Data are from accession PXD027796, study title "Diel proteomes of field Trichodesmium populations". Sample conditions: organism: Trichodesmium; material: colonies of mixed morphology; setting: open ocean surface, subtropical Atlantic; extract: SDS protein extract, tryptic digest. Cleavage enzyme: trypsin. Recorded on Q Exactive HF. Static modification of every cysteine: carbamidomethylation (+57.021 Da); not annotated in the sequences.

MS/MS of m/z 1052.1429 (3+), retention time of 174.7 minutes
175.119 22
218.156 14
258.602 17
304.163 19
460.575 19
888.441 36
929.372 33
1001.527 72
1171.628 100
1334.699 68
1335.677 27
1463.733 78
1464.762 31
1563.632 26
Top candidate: DTDRDYYM[+15.9949]SAEEAKEYGLIDQVIEER, probability 0.90
Mods: oxidation on M8
Share of listed intensity explained: 76%
Bond coverage: 8 of 25
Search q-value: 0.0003
Neutral mass: 3153.407 Da
Stretches of unproven order: D1-Y7, M8-K14, G17-L18, D20-E24
Assignments: 175.119 -> y1 | 304.163 -> y2 | 888.441 -> y7 | 929.372 -> b7 | 1001.527 -> y8 | 1171.628 -> y10 | 1334.699 -> y11 | 1463.733 -> y12